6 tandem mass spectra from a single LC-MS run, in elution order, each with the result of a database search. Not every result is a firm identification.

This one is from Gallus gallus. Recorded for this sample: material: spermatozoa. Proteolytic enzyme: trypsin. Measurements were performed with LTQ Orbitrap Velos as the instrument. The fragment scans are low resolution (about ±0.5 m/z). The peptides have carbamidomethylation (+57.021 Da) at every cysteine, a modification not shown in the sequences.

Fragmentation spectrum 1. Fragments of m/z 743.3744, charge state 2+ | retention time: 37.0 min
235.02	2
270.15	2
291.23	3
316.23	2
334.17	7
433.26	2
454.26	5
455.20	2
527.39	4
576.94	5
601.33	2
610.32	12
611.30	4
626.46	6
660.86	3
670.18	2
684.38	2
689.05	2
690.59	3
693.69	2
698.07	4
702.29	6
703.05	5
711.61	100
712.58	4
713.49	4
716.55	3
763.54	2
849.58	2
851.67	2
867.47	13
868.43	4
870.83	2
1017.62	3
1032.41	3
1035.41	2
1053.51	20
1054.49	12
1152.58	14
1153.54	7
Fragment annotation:
y3: 291.23
b3-H2O: 316.23
b3: 334.17
b4: 433.26
y4: 454.26
y4 M+1: 455.20
y9++: 527.39
y10++: 576.94
b5-H2O: 601.33
y6: 610.32
y6 M+1: 611.30
y11++: 626.46
y12-H2O++: 660.86
y8: 867.47
y8 M+1: 868.43
b9: 1032.41
y9: 1053.51
y9 M+1: 1054.49
y10: 1152.58
y10 M+1: 1153.54
ID: M(+15.99)SVVWEKGVYSGK
Match confidence: almost certain
Calculated monoisotopic mass: 1484.7334 Da
Bonds covered: 7 of 12
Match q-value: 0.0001
Protein: Dihydropyrimidinase (DPYS, A0A8V0YK52)
Taxon: Gallus gallus
Residues whose order the peaks leave open: M1-S2, E6-K7, G8-V9, S11-K13

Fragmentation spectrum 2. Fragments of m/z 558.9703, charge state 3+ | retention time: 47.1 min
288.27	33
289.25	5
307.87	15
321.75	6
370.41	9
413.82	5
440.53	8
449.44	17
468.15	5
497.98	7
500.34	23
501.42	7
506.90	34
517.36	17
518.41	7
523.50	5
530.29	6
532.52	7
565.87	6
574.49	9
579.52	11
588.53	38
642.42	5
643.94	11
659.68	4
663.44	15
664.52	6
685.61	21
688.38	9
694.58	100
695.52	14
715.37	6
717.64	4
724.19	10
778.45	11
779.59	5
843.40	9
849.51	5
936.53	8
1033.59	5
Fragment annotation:
y2: 288.27
b5++: 321.75
b6++ or a3: 370.41
b7++: 413.82
b8++: 449.44
b9-H2O++: 497.98
y4: 500.34
y4 M+1: 501.42
b9++: 506.90
y9++: 517.36
y10++: 565.87
b10-H2O++: 579.52
b10++: 588.53
b5: 642.42
y5: 663.44
y5 M+1: 664.52
b12-H2O++: 685.61
b12++: 694.58
y6: 778.45
y6 M+1: 779.59
y7: 849.51
y8: 936.53
y9: 1033.59
ID: RKLFPPSADYPDLR
Match confidence: almost certain
Calculated monoisotopic mass: 1673.8889 Da
Bonds covered: 8 of 13
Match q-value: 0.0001
Protein: Creatine kinase S-type, mitochondrial (CKMT2, P11009)
Taxon: Gallus gallus
Residues whose order the peaks leave open: R1-F4, P11-D12, L13-R14

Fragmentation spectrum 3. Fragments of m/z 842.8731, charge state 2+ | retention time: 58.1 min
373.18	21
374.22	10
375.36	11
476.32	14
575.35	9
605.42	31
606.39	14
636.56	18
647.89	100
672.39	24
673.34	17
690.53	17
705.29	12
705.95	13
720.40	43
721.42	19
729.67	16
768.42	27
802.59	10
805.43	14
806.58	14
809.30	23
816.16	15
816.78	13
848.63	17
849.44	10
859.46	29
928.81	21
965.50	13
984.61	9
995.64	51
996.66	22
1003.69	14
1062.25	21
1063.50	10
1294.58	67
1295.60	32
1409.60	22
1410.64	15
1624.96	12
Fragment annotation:
b3-H2O: 373.18
y3: 375.36
y4: 476.32
b5: 575.35
y5: 605.42
y5 M+1: 606.39
y11++: 647.89
b6-H2O: 672.39
b6: 690.53
y12++: 705.29
y6: 720.40
y6 M+1: 721.42
y7: 848.63
y7 M+1: 849.44
b8: 965.50
y8: 995.64
y8 M+1: 996.66
b9-NH3: 1063.50
y11: 1294.58
y11 M+1: 1295.60
y12 or b12: 1409.60
ID: QFDPSDFQDETVTR
Match confidence: almost certain
Calculated monoisotopic mass: 1683.7376 Da
Bonds covered: 9 of 13
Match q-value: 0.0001
Protein: Angiotensin-converting enzyme (ACE, Q10751)
Taxon: Gallus gallus
Residues whose order the peaks leave open: Q1-F2, P4-S5, V12-R14

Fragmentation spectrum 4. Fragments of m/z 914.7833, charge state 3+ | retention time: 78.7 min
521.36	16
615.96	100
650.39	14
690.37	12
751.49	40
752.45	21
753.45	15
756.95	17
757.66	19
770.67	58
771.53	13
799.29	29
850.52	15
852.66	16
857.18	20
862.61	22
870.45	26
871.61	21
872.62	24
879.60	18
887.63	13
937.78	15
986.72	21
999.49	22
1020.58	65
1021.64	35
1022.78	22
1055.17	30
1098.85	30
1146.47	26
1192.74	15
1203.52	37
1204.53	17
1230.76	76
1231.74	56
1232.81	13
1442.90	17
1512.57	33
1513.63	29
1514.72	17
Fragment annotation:
y16+++: 615.96
b16-H2O++: 690.37
y6-H2O: 850.52
a11: 870.45
b21++: 937.78
y8-H2O: 1020.58
y8-H2O M+1: 1021.64
b24++: 1146.47
b25++: 1203.52
y10-H2O: 1230.76
y10-H2O M+1: 1231.74
y12: 1442.90
ID: (+42.01)-GGTAPTEGGAGPAPHPPPLLGACWIYR
Match confidence: less likely
Could also be: DGGLQNMELHGMIMLHISDEKFAR, less likely
More than one sequence is compatible with the scan.

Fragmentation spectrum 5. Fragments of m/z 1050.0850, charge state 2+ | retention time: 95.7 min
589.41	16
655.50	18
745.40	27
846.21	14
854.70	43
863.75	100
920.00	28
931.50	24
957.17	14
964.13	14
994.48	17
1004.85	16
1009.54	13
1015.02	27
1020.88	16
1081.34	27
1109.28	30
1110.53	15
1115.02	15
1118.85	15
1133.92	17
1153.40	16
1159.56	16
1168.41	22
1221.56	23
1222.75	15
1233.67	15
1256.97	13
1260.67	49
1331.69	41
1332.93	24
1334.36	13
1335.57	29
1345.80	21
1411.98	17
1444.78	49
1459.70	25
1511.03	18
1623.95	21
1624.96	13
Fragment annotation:
y5: 589.41
b6: 655.50
y7: 745.40
y16-H2O++: 854.70
y16++: 863.75
y17++: 920.00
y8: 931.50
y10: 1159.56
y11: 1260.67
y12: 1331.69
y13: 1444.78
b15: 1623.95
b15 M+1: 1624.96
ID: IFIPAILATNNWGVLSQNK
Match confidence: almost certain
Calculated monoisotopic mass: 2098.1575 Da
Bonds covered: 10 of 18
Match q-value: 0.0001
Protein: Dynein axonemal heavy chain 8 (DNAH8, A0A8V0ZII5)
Taxon: Gallus gallus
Residues whose order the peaks leave open: I1-F2, P4-I6, G13-V14, S16-K19

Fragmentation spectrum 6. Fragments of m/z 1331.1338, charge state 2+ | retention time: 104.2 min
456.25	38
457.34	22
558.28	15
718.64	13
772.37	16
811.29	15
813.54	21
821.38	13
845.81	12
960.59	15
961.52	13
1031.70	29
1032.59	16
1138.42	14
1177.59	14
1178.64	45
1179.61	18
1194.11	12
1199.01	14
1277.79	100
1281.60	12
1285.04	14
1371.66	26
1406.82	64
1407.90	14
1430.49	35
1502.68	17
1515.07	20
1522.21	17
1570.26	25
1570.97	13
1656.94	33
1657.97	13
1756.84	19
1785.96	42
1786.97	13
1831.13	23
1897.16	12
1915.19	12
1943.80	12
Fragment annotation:
y4: 456.25
b6-NH3: 558.28
y6: 718.64
y7-H2O: 813.54
y8: 960.59
y9: 1031.70
y9 M+1: 1032.59
y10: 1178.64
y10 M+1: 1179.61
y11: 1277.79
y12: 1406.82
y12 M+1: 1407.90
y14: 1656.94
y14 M+1: 1657.97
y15: 1785.96
y15 M+1: 1786.97
y16: 1915.19
b18: 1943.80
ID: TVGM(+15.99)VAGDEESYEVFAEIFDPVIK
Match confidence: almost certain
Calculated monoisotopic mass: 2660.2568 Da
Bonds covered: 10 of 23
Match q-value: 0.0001
Protein: Creatine kinase S-type, mitochondrial (CKMT2, P11009)
Taxon: Gallus gallus
Residues whose order the peaks leave open: T1-D8, S11-Y12, E17-I18, F19-D20, P21-K24